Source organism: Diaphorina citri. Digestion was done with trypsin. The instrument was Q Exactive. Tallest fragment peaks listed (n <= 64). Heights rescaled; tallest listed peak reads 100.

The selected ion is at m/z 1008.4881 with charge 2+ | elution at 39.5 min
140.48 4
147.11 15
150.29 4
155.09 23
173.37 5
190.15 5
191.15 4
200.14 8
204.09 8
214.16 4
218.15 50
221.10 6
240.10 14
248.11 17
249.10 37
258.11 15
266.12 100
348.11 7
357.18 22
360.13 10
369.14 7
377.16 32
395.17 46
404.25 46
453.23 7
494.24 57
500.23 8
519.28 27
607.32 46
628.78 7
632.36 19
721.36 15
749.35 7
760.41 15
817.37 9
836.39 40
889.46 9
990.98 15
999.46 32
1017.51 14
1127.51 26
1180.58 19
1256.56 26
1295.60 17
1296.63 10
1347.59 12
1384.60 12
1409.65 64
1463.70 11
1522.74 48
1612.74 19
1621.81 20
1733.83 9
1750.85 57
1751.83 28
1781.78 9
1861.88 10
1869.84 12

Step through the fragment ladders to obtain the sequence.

Charge 2+ and m/z 1008.4881 put the neutral mass of the precursor at 2014.962 Da.

y series, C-terminal end first, starting from the mass of water plus a proton (19.018):
y1 147.11: +128.09 = K
y2 218.15: +71.04 = A
y4 404.25: +186.10 = a mass that would fit S + V
y5 519.28: +115.03 = D
y6 632.36: +113.08 = L/I
y7 760.41: +128.05 = Q
y8 889.46: +129.05 = E
y9 1017.51: +128.05 = Q
y10 1180.58: +163.07 = Y
y11 1295.60: +115.02 = D
y12 1409.65: +114.05 = N
y13 1522.74: +113.09 = L/I
y14 1621.81: +99.07 = V
y15 1750.85: +129.04 = E
Spacing between the final y ion and MH+: 265.12 = a mass that would fit H + Q

b fragments, read from the N-terminus, starting with one proton (1.007):
b2 266.12: +265.11 = a mass that would fit H + Q
b3 395.17: +129.05 = E
b4 494.24: +99.07 = V
b5 607.32: +113.08 = L/I
b6 721.36: +114.04 = N
b7 836.39: +115.03 = D
b8 999.46: +163.07 = Y
b9 1127.51: +128.05 = Q
b10 1256.56: +129.05 = E
b? 1612.74: +356.18 = unidentified residues

These singly charged ions give only part of the sequence: <265.11>EVLNDYQEQLD<186.10>AK. Each L may be isoleucine.

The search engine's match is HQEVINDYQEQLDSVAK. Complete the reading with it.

- HQ: calculated 265.117, observed 265.11
- SV: calculated 186.100, observed 186.10
Whole peptide: calculated 2014.960 Da, measured 2014.962.

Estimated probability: 0.99
Fragment assignments:
147.11  y1
200.14  y2-H2O
218.15  y2
240.10  int QE-H2O
248.11  b2-H2O
249.10  b2-NH3
258.11  int QE
266.12  b2
357.18  int QEV
377.16  b3-H2O
395.17  b3
404.25  y4
494.24  b4
500.23  b8²⁺
519.28  y5
607.32  b5
628.78  b10²⁺
632.36  y6
721.36  b6
749.35  b12²⁺
760.41  y7
836.39  b7
889.46  y8
999.46  b8
1017.51  y9
1127.51  b9
1180.58  y10
1256.56  b10
1295.60  y11
1384.60  b11
1409.65  y12
1522.74  y13
1612.74  b13
1621.81  y14
1733.83  y15-NH3
1750.85  y15
1781.78  b15-NH3
1861.88  y16-NH3
1869.84  b16